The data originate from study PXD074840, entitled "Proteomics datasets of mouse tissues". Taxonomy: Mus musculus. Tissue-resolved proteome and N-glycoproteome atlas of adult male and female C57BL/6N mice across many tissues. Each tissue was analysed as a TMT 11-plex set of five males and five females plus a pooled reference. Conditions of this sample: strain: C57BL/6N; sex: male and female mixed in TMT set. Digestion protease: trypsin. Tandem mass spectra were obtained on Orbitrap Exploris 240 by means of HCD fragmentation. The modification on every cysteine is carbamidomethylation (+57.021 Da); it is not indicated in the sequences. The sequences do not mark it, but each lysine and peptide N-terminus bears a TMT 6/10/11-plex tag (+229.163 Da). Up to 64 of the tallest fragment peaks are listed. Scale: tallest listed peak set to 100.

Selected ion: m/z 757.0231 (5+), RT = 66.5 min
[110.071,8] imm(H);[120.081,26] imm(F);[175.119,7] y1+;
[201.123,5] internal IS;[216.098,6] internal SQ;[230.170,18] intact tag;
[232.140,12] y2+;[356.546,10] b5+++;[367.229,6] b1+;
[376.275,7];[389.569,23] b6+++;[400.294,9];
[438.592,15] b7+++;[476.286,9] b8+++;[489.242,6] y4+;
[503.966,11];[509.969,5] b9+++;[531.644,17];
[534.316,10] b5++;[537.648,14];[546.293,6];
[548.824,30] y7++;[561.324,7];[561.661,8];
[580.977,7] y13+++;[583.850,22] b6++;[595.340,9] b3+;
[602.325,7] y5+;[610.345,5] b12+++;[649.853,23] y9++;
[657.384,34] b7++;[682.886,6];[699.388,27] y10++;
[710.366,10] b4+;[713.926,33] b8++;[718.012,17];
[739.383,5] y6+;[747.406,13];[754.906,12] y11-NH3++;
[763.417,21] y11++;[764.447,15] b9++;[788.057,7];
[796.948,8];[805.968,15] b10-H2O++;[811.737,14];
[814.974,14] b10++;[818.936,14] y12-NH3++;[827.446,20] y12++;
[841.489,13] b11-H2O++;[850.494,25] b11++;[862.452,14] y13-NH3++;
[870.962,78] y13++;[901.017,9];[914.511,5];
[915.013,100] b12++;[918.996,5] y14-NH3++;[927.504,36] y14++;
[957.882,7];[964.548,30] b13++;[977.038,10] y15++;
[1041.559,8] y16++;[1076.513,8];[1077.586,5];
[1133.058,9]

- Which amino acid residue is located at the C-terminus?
  Arginine [R].

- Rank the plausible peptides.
  1. HIDDKVFLTTAEVISQQVSDKHLQEGR (confidence 0.99)

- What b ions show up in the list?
  b1, b3, b4, b5, b6, b7, b8, b9, b10, b11, b12 and b13.

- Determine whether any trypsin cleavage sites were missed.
  Missed cleavages: 2; C-terminal to K5 and K21.

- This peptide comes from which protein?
  NADP-dependent malic enzyme (Me1, P06801), residues 472 to 498.

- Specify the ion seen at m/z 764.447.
  m/z 764.447 represents b9++, namely the first 9 residues (HIDDKVFLT), charge 2+.